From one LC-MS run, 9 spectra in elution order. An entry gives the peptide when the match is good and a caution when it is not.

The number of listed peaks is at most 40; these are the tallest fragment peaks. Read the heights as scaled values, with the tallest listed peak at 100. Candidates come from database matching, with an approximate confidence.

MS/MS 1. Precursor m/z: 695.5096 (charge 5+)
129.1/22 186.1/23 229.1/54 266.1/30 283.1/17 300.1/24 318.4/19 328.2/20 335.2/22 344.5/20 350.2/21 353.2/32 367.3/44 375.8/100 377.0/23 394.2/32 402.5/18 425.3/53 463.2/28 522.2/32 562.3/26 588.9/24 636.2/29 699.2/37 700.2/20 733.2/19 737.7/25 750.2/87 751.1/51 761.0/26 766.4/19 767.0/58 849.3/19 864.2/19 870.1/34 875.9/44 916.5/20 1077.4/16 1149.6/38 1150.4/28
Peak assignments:
335.2 → y3
463.2 → y4
562.3 → y5
699.2 → y6
350.2 → y6++
916.5 → y16++
737.7 → y21+++
1149.6 → y22++
767.0 → y22+++
875.9 → y26+++
266.1 → b2
394.2 → b3
522.2 → b4
636.2 → b5
750.2 → b6
375.8 → b6++
849.3 → b7
425.3 → b7++
588.9 → b11++
129.1 → y1-H2O
377.0 → b3-NH3
733.2 → b6-NH3
1077.4 → b10 or y20++
700.2 → y6 isotope
751.1 → b6 isotope
Peptide candidates:
* HQQQNNVGGNVSGGAGHSN[Deamidated]GNNDENTWHVQTSK 60%
* HQQQNNVGGNVSGGAGHSNGNN[Deamidated]DENTWHVQTSK 15%
* HQQQNNVGGNVSGGAGHSNGN[Deamidated]NDENTWHVQTSK 10%
* HQQQNNVGGNVSGGAGHSNGNNDEN[Deamidated]TWHVQTSK 10%
The fragments leave the site open.
Observed mass: 3472.512 Da

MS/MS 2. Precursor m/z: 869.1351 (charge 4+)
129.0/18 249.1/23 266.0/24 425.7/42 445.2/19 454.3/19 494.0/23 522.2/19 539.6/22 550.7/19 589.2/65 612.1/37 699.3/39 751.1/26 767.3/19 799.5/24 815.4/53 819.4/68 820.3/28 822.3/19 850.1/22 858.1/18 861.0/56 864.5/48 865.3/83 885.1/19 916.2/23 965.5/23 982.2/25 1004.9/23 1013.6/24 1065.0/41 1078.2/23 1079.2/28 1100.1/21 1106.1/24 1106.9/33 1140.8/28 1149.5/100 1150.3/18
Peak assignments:
699.3 → y6
885.1 → y7
550.7 → y9++
815.4 → y14++
916.2 → y16++
799.5 → y23+++
266.0 → b2
522.2 → b4
751.1 → b6
850.1 → b7
425.7 → b7++
454.3 → b8++
1078.2 → b10
539.6 → b10++
589.2 → b11++
129.0 → y1-H2O
445.2 → y4-H2O or b8-H2O++
494.0 → a4 or y8++
822.3 → b17++ or a7
1149.5 → y22++ or a11
864.5 → precursor-H2O++++
Peptide candidates:
* HQQQN[Deamidated]NVGGNVSGGAGHSNGNNDENTWHVQTSK 35%
* HQQQNN[Deamidated]VGGNVSGGAGHSNGNNDENTWHVQTSK 30%
* HQQQNNVGGNVSGGAGHSN[Deamidated]GNNDENTWHVQTSK 15%
* something else 20%
The fragments leave the site open.
Observed mass: 3472.511 Da

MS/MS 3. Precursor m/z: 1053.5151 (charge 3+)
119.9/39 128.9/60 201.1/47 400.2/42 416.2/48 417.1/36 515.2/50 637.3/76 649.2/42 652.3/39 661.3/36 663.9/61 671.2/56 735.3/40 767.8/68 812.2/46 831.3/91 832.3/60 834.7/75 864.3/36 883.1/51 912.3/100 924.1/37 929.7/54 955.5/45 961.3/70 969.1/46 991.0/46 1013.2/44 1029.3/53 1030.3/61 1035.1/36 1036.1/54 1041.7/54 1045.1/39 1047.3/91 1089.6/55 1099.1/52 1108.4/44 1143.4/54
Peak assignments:
637.3 → y6
831.3 → y8
1029.3 → y10
834.7 → y16++
912.3 → y18++
1099.1 → y22++
201.1 → b2
128.9 → y1-H2O
832.3 → y8 isotope
Peptide candidates:
* ISSGSVENTSSATN[Deamidated]GPHSNSTLPTPPPPPQAK 55%
* something else 45%
Observed mass: 3157.523 Da

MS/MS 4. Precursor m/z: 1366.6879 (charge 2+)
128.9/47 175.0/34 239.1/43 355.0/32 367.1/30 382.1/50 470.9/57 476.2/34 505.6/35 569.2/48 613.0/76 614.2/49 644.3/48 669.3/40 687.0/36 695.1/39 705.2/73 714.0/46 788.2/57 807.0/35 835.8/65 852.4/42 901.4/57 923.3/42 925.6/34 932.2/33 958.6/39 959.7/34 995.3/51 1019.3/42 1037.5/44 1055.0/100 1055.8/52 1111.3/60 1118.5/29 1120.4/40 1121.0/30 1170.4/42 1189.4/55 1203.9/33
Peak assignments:
175.0 → y1
476.2 → y4
644.3 → y6
788.2 → y8
901.4 → y9
1189.4 → y22++
239.1 → b2
852.4 → b7
1111.3 → b9
705.2 → b6-H2O
Peptide candidates:
* HTDQKIEVC[Carbamidomethyl]GFLSLSDIGSPATLSR as its M+1 isotope 90%
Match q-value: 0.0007
Observed mass: 2731.361 Da (M+1 peak)

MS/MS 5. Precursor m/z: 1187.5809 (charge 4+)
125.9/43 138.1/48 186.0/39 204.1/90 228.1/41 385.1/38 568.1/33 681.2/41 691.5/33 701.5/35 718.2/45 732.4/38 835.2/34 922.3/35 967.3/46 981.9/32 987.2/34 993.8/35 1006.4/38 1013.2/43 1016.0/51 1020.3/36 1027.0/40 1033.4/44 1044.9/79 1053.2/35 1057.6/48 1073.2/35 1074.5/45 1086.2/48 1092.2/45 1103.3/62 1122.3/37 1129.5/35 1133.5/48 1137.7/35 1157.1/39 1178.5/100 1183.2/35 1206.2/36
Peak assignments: none made
Peptide candidates: no reliable match
Observed mass: 4746.294 Da

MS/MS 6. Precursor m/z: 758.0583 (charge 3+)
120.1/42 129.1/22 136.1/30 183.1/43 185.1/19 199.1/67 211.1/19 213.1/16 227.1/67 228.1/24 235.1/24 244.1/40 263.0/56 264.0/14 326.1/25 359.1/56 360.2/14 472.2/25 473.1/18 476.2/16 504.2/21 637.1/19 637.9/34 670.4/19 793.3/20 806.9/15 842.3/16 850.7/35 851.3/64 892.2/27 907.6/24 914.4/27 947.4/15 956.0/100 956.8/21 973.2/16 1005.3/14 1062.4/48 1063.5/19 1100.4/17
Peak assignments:
359.1 → y3
472.2 → y4
914.4 → y8
1100.4 → y9
793.3 → y13++
851.3 → y14++
907.6 → y15++
956.0 → y16++
637.9 → y16+++
1005.3 → y17++
263.0 → b2
235.1 → a2
120.1 → immonium F
360.2 → y3 isotope
Peptide candidates:
* FDVPIN[Deamidated]DIEKWTNNLLPSR 95%
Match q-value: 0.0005
Observed mass: 2271.153 Da

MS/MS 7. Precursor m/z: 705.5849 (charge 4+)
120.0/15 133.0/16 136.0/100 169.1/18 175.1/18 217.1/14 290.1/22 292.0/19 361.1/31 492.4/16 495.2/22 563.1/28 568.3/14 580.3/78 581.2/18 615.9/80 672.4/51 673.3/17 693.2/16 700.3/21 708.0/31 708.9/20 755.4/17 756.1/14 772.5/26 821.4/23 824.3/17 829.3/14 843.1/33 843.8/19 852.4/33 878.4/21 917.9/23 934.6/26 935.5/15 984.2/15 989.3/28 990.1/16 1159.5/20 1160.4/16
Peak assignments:
175.1 → y1
563.1 → y4
700.3 → y5
829.3 → y6
989.3 → y7
495.2 → y7++
1159.5 → y9
580.3 → y9++
615.9 → y10++
672.4 → y11++
708.0 → y12++
772.5 → y13++
852.4 → y14++
917.9 → y15++
693.2 → y17+++
843.1 → y22+++
292.0 → b3
984.2 → b10
821.4 → b16-H2O++
361.1 → a4
120.0 → immonium F
136.0 → immonium Y
990.1 → y7 isotope
1160.4 → y9 isotope
Peptide candidates:
* GAYPPANAELMC[Carbamidomethyl]EALAGLC[Carbamidomethyl]EHFQLR as its M+1 isotope 99%
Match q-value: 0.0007
Observed mass: 2818.310 Da (M+1 peak)

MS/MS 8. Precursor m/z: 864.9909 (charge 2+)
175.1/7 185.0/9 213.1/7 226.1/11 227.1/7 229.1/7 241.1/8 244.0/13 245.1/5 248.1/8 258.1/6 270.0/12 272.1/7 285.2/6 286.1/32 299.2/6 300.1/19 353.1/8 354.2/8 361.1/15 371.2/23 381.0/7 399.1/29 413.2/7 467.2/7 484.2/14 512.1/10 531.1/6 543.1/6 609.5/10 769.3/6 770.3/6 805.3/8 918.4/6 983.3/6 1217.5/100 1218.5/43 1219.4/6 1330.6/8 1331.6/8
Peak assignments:
175.1 → y1
805.3 → y6
918.4 → y7
1217.5 → y10
609.5 → y10++
1330.6 → y11
229.1 → b2
300.1 → b3
399.1 → b4
512.1 → b5
270.0 → y2-H2O
381.0 → b4-H2O
272.1 → a3
371.2 → a4
484.2 → a5
1218.5 → y10 isotope
1331.6 → y11 isotope
Peptide candidates:
* LN[Deamidated]AVLPTTLWIMSLR 98%
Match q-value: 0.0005
Observed mass: 1727.967 Da

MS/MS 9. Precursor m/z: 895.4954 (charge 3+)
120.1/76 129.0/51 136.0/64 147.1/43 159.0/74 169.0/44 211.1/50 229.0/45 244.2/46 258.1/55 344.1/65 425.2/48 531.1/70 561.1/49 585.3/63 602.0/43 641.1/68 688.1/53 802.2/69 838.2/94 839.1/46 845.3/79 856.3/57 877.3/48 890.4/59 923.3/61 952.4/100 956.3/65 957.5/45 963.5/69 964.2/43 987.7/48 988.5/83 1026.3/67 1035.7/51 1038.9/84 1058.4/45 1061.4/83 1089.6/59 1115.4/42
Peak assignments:
147.1 → y1
890.4 → y8
838.2 → y16++
602.0 → y17+++
952.4 → y18++
988.5 → y19++
1038.9 → y20++
1089.6 → y21++
229.0 → b2
344.1 → b3
129.0 → y1-H2O
120.1 → immonium F
136.0 → immonium Y
Peptide candidates:
* LDDYTTATQAMAVLSVLVAFGLKKK as its M+1 isotope 70%
* something else 30%
Observed mass: 2683.464 Da (M+1 peak)

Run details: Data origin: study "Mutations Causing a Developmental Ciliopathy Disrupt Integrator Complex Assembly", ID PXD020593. The study covers Drosophila melanogaster and Homo sapiens. The study identifies INTS13 germline variants in families with an oral-facial-digital ciliopathy and tests how they affect Integrator complex assembly. These runs are affinity pull-downs from nuclear extracts of S2 cells expressing tagged wild-type INTS13, the two patient-derived INTS13 variants, or INTS15, compared with control pull-downs, to identify co-purifying Integrator subunits. Sample conditions: strain: S2. enzyme=trypsin. MS instrument: Orbitrap Fusion. MS2 resolution: low (0.5 m/z tolerance).